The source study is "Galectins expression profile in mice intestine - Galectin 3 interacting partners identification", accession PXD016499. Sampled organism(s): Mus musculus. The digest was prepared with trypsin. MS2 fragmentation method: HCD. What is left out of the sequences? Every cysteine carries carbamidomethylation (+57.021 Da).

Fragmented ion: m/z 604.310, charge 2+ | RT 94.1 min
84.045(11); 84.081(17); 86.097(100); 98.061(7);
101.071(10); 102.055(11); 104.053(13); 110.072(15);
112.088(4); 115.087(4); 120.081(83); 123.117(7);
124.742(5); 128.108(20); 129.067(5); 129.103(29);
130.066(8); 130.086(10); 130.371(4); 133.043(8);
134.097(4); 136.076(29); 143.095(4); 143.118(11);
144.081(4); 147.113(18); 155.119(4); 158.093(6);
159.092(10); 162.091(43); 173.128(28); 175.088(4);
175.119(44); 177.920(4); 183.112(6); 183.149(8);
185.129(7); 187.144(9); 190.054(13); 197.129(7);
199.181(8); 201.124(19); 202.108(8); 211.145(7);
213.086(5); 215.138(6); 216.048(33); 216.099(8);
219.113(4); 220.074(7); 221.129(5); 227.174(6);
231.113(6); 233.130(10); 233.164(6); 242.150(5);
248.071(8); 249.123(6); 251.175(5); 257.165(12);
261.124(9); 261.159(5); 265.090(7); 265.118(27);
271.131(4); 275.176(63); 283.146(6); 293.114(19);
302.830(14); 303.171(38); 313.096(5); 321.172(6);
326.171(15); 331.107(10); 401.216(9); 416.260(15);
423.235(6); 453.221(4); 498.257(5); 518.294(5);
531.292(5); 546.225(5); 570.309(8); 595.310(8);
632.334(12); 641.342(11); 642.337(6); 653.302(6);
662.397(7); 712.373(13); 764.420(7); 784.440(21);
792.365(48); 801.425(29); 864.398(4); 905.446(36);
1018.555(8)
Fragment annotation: 175.12 [y1] | 531.29 [y5] | 632.33 [y6] | 905.45 [y8] | 453.22 [y8(2+)] | 1018.56 [y9] | 303.17 [b2] | 416.26 [b3] | 792.37 [b6] | 158.09 [y1-NH3] | 162.09 [a1] | 275.18 [a2] | 595.31 [prec-H2O(2+)] | 242.15 [int(VAA)] | 86.10 [imm(L/I)] | 112.09 [imm(R-NH3)] | 120.08 [imm(F)] | 133.04 [imm(C(cam))]
Best candidate: [+42.0106]-FLICTDVAAR (75%)